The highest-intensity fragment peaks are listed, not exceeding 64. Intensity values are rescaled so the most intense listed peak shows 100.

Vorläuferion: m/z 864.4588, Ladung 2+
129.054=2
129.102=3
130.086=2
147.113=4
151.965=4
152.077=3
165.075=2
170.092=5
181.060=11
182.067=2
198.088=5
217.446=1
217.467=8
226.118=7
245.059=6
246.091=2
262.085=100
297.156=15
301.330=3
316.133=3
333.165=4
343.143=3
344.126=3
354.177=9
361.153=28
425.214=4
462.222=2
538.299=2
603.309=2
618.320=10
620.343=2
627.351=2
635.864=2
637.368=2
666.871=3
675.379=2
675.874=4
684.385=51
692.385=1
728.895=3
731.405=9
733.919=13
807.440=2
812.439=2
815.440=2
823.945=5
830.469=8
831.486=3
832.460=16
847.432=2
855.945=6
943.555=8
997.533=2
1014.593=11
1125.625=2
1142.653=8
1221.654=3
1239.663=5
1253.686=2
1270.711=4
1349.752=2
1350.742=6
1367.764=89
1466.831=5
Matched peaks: 147.113 [y1 +K], 462.222 [y4 +EGE], 618.320 [y5 +R], 731.405 [y6 +I], 830.469 [y7 +V], 943.555 [y8 +L], 1014.593 [y9 +A], 1142.653 [y10 +Q], 1270.711 [y11 +Q], 635.864 [y11++], 1367.764 [y12 +P], 684.385 [y12++], 1466.831 [y13 +V], 733.919 [y13++], 807.440 [y14++ +M(+15.99)], 262.085 [b2 +NM(+15.99)], 361.153 [b3 +V], 129.102 [y1-H2O], 130.086 [y1-NH3], 1125.625 [y10-NH3], 1253.686 [y11-NH3], 627.351 [y11-NH3++], 1349.752 [y12-H2O], 1350.742 [y12-NH3], 675.379 [y12-H2O++], 675.874 [y12-NH3++], 198.088 [b2-CH4SO], 245.059 [b2-NH3], 297.156 [b3-CH4SO], 343.143 [b3-H2O], 344.126 [b3-NH3], 832.460 [precursor-CH4SO++], 855.945 [precursor-NH3++], 226.118 [int. PQ], 354.177 [int. PQQ], 425.214 [int. PQQA], 538.299 [int. PQQAL], 637.368 [int. PQQALV]
Peptide call: NM(+15.99)VPQQALVIREGEK
Probability correct: 0.99
PTMs: oxidation on M2
Molecular formula: C73H126N22O24S
Monoisotopic mass: 1726.9036 Da
Intensity explained: 84%
Cleavages seen: 12 of 14
Order not fixed by the main ion series: E12-E14

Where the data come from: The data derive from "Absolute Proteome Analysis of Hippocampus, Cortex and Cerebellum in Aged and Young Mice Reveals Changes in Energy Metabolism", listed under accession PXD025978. Derived from Mus musculus. Digest: trypsin. Instrument = Q Exactive HF; fragmentation = HCD.